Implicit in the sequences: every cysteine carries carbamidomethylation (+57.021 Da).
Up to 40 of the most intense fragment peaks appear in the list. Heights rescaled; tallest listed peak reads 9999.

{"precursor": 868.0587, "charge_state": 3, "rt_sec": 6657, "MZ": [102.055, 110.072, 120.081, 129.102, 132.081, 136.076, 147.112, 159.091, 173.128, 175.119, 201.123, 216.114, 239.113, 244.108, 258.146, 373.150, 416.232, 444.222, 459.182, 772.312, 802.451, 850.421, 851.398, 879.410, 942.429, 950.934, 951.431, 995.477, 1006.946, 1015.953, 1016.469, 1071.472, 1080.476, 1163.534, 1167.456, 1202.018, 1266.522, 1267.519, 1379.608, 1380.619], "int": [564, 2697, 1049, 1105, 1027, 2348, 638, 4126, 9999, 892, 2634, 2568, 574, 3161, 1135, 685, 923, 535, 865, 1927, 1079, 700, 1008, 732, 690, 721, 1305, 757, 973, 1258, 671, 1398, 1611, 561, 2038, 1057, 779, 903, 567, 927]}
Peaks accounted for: y_4 at 459.18, y_7 +PSE at 772.31, y_10 +HEE at 1167.46, y_11 +V at 1266.52, y_12 +L at 1379.61, y_17^2 at 950.93, b_2 +SI at 201.12, b_3 +G at 258.15, b_4 +W at 444.22, b_15^2 at 851.40, a_2 at 173.13, a_4 at 416.23, int(GW-CO) at 216.11, int(HT) at 239.11, int(GW) at 244.11, int(GWE) at 373.15, E immonium at 102.06, H immonium at 110.07, Y immonium at 136.08, W immonium at 159.09, y_17^2 13C at 951.43, y_11 13C at 1267.52, y_12 13C at 1380.62
Proposed peptide: SIGWEEGSYTLLVHEEPSEHTSD, strong
Modifications: none | Molecular formula: C113H164N28O43 | Precursor error: +1.4 ppm | Intensity explained: 73% | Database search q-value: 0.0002

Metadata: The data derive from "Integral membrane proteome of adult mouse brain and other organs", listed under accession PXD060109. Source species: Mus musculus. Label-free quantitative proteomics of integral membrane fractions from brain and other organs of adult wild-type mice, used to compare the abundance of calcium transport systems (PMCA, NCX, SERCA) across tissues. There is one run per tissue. Sample details: genotype: wild type; material: intestine; extract: integral membrane fraction (carbonate-extracted); time: adult. Peptides were generated by digestion with trypsin.